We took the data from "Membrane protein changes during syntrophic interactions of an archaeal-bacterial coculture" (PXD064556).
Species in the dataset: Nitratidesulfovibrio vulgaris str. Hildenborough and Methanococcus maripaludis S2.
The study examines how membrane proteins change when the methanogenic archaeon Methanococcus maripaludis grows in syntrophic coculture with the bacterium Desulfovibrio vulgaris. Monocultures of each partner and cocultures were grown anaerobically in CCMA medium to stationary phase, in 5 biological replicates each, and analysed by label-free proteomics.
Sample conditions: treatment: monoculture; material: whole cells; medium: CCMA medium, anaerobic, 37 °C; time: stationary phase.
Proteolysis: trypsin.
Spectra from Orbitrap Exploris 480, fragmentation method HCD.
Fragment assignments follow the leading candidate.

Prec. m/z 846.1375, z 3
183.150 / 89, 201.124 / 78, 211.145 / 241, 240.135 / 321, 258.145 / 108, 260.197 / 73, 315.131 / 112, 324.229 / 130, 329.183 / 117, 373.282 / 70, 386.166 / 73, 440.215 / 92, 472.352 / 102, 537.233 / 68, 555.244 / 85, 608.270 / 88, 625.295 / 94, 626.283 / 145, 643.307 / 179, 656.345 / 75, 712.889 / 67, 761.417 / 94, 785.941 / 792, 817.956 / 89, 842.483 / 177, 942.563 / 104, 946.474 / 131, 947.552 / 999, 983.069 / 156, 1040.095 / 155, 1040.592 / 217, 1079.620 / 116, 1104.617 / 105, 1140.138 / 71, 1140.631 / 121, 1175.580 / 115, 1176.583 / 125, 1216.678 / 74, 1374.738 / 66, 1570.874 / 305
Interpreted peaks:
947.55	y18++
785.94	y15++
240.14	b3-H2O
1570.87	y15
211.15	PI internal
1040.59	y20++ iso1
643.31	b7
842.48	y16++
983.07	y19++
1040.10	y20++
626.28	b7-NH3
324.23	PII internal
1140.63	y22++ iso1
329.18	b4
1079.62	y10
315.13	AEN internal
258.15	b3
1104.62	y21++
942.56	y9
472.35	y4
625.30	b7-H2O
440.22	b5-H2O
183.15	PI-CO internal
555.24	b6-NH3
201.12	TV internal
1216.68	y11
386.17	AENA internal
260.20	y2
1140.14	y22++
373.28	y3
Top candidate: GTVAENAPIIPVSAHHGANLDVLLK (prob. 99%)
Chemical formula: C113H186N32O34
Theoretical neutral mass: 2535.3809 Da
Mass error: +3.8 ppm
Share of listed intensity explained: 86%
Cleavages seen: 13 of 24
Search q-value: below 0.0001
Protein's organism: Methanococcus maripaludis
Precursor neutral mass: 2535.391 Da
Order not fixed by the main ion series: G1-V3, P8-I9, P11-A14, G17-D21, L24-K25